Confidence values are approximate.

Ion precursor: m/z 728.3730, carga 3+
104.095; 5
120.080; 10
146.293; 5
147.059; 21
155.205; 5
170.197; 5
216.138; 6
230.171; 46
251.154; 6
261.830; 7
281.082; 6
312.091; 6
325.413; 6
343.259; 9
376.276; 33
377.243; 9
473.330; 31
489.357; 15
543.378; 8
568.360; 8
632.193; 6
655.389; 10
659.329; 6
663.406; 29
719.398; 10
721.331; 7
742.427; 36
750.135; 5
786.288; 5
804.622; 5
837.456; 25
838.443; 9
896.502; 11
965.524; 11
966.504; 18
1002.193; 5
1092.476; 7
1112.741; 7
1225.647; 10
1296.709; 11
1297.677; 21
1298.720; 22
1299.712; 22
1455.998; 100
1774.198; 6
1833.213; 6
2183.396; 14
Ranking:
- [TMT6plex]-AGPLSSPGC[Propionamide]FEC[Propionamide]C[Propionamide]IK[TMT6plex] (99%)
Modified residues: a TMT 6/10/11-plex tag on the N-terminus, propionamide on C9, propionamide on C12, propionamide on C13 and a TMT 6/10/11-plex tag on K15; Chemical formula: C89[13C]8H157N21[15N]2O27S3; Error: -0.9 ppm; Intensity explained: 36%; Protein's organism: Mus musculus; Observed mass: 2182.097 Da
Fragment matches: 230.171 whole tag, 742.427 b6, 376.276 y1, 663.406 y3, 837.456 y4, 966.504 y5, 489.357 y2, 896.502 b8, 655.389 b5, 120.080 Imm-F, 568.360 b4

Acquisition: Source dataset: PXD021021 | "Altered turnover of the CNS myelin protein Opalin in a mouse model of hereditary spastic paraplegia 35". The biological source of the sample is Mus musculus. Myelin purified from brain by sucrose gradient; acetone precipitation, DTT reduction, acrylamide alkylation, trypsin digestion, TMTsixplex labelling, OFFGEL fractionation (12 fractions), StageTip desalting; Easy-nLC C18 60 min gradient, Orbitrap Velos HCD top10. Sample conditions: material: brain myelin; mixed conditions: wild type and FA2H knockout at 6, 13 and 17 months. Enzyme used for proteolysis: trypsin. Note that the instrument was LTQ Orbitrap Velos. Where isotope peaks gave a fragment's charge, it was converted to its singly charged m/z.